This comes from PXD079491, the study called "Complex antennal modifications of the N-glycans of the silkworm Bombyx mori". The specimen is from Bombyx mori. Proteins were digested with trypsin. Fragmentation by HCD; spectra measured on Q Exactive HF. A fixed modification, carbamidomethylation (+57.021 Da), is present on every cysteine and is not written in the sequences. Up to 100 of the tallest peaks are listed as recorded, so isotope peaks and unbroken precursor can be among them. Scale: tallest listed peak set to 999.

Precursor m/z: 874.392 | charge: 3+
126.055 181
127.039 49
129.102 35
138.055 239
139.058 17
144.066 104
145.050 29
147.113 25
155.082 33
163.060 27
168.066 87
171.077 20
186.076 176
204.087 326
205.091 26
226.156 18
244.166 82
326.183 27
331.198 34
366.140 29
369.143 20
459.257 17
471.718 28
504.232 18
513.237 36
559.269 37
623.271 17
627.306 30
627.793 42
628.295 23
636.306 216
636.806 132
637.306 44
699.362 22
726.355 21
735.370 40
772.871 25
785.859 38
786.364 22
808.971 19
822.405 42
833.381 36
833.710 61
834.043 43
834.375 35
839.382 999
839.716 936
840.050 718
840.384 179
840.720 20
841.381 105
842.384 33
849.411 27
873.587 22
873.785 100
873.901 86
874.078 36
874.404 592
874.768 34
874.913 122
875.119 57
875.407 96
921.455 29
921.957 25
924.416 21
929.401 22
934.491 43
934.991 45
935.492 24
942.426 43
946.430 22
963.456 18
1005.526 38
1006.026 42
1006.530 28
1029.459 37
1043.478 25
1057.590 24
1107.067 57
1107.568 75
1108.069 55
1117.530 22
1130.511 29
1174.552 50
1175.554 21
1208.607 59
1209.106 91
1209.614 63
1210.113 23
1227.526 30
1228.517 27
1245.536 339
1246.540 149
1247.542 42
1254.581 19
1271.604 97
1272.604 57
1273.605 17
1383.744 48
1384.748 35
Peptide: unidentified
Measured neutral mass: 2620.154 Da